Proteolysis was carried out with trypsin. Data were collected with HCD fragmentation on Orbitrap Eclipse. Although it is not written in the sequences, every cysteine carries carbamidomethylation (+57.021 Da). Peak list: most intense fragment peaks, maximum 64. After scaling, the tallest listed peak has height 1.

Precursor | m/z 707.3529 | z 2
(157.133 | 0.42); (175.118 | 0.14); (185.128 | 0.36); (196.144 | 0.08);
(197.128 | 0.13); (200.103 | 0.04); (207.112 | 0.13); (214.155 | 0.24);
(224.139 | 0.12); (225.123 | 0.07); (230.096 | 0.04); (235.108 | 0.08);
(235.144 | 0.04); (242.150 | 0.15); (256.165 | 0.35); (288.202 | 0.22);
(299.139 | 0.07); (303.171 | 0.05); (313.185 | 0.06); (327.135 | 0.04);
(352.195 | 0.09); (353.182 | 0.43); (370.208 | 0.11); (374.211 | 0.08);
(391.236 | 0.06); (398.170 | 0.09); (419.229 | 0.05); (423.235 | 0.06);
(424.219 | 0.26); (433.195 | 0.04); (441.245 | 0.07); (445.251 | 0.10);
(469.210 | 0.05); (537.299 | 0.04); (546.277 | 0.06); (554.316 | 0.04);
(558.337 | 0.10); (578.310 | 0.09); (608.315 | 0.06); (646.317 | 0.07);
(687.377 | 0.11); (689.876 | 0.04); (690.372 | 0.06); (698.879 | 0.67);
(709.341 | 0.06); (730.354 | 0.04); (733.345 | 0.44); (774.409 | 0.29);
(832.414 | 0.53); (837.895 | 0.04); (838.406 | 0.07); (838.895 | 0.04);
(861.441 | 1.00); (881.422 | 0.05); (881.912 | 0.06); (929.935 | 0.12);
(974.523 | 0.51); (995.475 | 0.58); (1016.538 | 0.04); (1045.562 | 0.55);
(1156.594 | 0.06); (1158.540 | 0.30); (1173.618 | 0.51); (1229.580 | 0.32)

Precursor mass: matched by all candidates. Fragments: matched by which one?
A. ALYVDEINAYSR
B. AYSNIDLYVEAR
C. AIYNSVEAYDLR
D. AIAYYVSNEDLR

Chosen: D (AIAYYVSNEDLR). Counting the matched b and y ions gives 3 for A, 2 for B, 4 for C and 11 for D.

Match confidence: firm
Fragment annotation: 157.133 = a2 | 175.118 = y1 | 185.128 = b2 | 256.165 = b3 | 288.202 = y2 | 391.236 = a4 | 398.170 = int AYY | 419.229 = b4 | 646.317 = y5 | 733.345 = y6 | 832.414 = y7 | 995.475 = y8 | 1158.540 = y9 | 1229.580 = y10